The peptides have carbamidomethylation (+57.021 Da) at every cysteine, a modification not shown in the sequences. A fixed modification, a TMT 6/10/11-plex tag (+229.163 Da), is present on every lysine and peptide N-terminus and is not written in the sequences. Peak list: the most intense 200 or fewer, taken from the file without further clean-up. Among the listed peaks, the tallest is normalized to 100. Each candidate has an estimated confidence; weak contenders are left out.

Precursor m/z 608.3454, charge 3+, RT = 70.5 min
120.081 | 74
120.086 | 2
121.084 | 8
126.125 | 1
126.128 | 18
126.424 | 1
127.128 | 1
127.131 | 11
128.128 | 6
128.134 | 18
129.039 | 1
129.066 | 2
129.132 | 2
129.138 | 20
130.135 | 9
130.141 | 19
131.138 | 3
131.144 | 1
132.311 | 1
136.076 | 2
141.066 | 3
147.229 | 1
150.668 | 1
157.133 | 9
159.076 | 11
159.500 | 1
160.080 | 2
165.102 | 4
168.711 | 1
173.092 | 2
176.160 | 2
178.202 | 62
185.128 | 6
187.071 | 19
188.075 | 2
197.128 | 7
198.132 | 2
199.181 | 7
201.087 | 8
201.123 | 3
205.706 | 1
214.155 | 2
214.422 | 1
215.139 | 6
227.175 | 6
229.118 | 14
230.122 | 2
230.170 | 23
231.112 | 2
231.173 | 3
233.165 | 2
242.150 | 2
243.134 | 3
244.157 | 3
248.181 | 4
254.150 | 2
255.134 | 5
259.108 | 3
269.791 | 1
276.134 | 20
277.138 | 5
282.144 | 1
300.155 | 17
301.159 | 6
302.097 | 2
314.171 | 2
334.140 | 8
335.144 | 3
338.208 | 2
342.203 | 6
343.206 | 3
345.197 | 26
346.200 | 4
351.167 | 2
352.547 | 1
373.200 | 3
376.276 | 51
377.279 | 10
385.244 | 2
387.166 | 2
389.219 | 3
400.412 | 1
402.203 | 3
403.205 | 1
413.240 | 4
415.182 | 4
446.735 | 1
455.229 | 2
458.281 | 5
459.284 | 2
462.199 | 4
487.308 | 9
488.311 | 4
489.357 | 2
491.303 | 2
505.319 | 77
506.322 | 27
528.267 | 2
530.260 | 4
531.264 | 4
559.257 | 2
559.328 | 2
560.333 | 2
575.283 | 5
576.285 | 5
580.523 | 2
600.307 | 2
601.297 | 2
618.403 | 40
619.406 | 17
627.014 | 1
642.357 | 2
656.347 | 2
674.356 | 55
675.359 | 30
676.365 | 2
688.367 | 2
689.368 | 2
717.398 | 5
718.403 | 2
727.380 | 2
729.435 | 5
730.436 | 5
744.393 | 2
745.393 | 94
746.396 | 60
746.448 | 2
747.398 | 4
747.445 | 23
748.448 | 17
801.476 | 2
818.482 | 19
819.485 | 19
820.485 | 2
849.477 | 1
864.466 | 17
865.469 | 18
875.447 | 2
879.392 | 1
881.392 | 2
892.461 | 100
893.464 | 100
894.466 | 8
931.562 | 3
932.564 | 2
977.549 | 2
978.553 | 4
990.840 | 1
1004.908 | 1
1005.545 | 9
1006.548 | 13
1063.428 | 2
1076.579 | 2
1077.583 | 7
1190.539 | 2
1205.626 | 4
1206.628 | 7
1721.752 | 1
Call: N(+0.98)LTDAFLAEIEK, probability 99%
Mods: deamidation on N1; Chemical formula: C77[13C]8H137N15[15N]2O26; Matched intensity: 78%; Bond coverage: 11 of 11; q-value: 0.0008; Order not shown by the fragments: none
Interpreted peaks: b6 = 892.461; b6 13C = 893.464; b5 = 745.393; y2 = 505.319; imm(F) = 120.081; b5 13C = 746.396; b4 = 674.356; y1 = 376.276; y3 = 618.403; b4 13C = 675.359; y2 13C = 506.322; b1 = 345.197; cleaved tag = 230.170; y4 = 747.445; reporter = 129.138; reporter = 130.141; y5 13C = 819.485; y5 = 818.482; int. DA = 187.071; reporter = 128.134; a6 13C = 865.469; reporter = 126.128; y3 13C = 619.406; a6 = 864.466; y4 13C = 748.448; reporter = 127.131; int. DA-CO = 159.076; y1 13C = 377.279; y2-H2O = 487.308; reporter = 130.135; int. LA-CO = 157.133; b7 = 1005.545; imm(F) 13C = 121.084; int. DAF = 334.140; b6 13C2 = 894.466; int. AE = 201.087; int. LT-H2O = 197.128; reporter = 128.128; int. LA = 185.128; int. LT = 215.139; a5 = 717.398; b2 = 458.281; y4-H2O = 729.435; b9 = 1205.626; b1 13C = 346.200; b5 13C2 = 747.398; y2-H2O 13C = 488.311; cleaved tag 13C = 231.173; reporter = 131.138; y2-H2O^2+ = 244.157; int. DAF 13C = 335.144; int. EI = 243.134; y6 = 931.562; int. DA-CO 13C = 160.080; b3 = 559.328; b4-H2O = 656.347; int. LT-H2O 13C = 198.132; b8 = 1076.579; a5 13C = 718.403; int. LAE = 314.171; a7 = 977.549; y5 13C2 = 820.485; b4 13C2 = 676.365; int. AE-CO = 173.092; b2 13C = 459.284; b3 13C = 560.333; b5-H2O = 727.380; reporter = 129.132; int. DA 13C = 188.075; y6 13C = 932.564; reporter = 131.144; reporter = 126.125; reporter = 127.128

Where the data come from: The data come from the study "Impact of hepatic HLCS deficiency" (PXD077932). The biological material was derived from Mus musculus. Recorded for this sample: run type: fraction series; material: liver; genotype: Hlcs floxed; time: 24 h fasted; tmt mix: eGFP-injected control and iCre-injected Hlcs liver knockout; fraction: 2. Peptides were produced with trypsin as the protease. Fragmentation was carried out by HCD, with Orbitrap Fusion Lumos as the instrument.